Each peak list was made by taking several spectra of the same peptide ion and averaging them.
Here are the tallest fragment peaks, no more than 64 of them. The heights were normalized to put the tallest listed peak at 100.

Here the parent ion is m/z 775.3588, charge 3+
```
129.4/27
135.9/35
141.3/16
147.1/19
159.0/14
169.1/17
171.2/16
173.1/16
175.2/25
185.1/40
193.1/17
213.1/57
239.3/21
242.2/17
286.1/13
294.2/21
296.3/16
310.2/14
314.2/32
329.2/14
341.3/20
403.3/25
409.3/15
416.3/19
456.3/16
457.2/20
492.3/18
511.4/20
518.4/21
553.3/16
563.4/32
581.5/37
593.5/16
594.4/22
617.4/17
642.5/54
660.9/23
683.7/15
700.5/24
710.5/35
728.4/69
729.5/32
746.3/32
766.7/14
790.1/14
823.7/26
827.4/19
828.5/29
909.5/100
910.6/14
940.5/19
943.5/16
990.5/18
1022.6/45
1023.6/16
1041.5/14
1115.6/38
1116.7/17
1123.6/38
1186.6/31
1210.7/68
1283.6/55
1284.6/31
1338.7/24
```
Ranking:
1. HTAVTAFPDTPAGDDSFHYFK | very strong
Formula: C107H146N26O33; Explained intensity: 43%; Bond coverage: 15 of 20
Ion assignments:
m/z 135.9: imm. Y
m/z 147.1: y1
m/z 239.3: b2
m/z 294.2: y2
m/z 310.2: b3
m/z 409.3: b4
m/z 457.2: y3
m/z 492.3: b5-H2O
m/z 553.3: a6
m/z 563.4: b6-H2O
m/z 581.5: b6
m/z 594.4: y4
m/z 642.5: y11^2
m/z 710.5: b7-H2O
m/z 728.4: b7
m/z 729.5: b7 M+1
m/z 790.1: y14-H2O^2
m/z 828.5: y6
m/z 940.5: b9
m/z 943.5: y7
m/z 1041.5: b10
m/z 1115.6: y9
m/z 1116.7: y9 M+1
m/z 1186.6: y10
m/z 1283.6: y11
m/z 1284.6: y11 M+1

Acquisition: Organism: Zea mays. For these spectra the fragmentation method was HCD. The fragment scans are low resolution (about ±0.5 m/z).